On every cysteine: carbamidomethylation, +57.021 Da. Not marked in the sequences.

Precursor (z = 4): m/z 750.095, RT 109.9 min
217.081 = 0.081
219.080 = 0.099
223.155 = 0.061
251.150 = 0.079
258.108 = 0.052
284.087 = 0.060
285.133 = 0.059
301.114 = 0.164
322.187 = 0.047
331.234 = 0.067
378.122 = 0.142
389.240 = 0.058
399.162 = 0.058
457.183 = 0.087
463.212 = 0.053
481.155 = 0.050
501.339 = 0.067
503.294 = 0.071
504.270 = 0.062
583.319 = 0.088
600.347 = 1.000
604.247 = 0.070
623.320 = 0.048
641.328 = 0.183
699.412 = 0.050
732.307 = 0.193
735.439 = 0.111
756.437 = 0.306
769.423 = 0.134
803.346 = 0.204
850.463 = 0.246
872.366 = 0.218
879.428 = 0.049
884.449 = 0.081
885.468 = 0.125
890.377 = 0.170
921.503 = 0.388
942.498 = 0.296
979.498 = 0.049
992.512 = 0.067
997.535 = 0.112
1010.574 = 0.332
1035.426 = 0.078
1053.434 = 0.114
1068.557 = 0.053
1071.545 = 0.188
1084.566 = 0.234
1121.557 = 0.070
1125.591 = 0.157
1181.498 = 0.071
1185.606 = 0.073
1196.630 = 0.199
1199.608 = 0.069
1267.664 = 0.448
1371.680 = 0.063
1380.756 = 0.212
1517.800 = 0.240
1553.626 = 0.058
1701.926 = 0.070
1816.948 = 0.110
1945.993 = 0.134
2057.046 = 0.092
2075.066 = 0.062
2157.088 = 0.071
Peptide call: NADMSEEM[+15.9949]QEDAIHIAAGAIDKHDLEK, probability 60% / NADM[+15.9949]SEEMQEDAIHIAAGAIDKHDLEK, probability 40%
These differ only in where the modification sits.
Fragment assignments for the leading candidate:
- b3-17, 284.09
- b3, 301.11
- AIH internal, 322.19
- y3, 389.24
- y4, 504.27
- y5-18, 623.32
- y5, 641.33
- y6, 769.42
- y7, 884.45
- y8, 997.54
- y9, 1068.56
- y10, 1125.59
- y11, 1196.63
- y12, 1267.66
- y13, 1380.76
- y14, 1517.80
- b14-64, 1553.63
- y16, 1701.93
- y17, 1816.95
- y18, 1945.99
- y19-17, 2057.05
- y20-64, 2157.09

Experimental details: Origin (species): Schistosoma mansoni. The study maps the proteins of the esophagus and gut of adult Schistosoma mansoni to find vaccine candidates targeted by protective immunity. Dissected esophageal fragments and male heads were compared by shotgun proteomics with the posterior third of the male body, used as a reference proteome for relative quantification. Conditions of this sample: material: male posterior third (back end); time: adult, 45 days after mouse infection; sex: male. The proteins underwent trypsin digestion.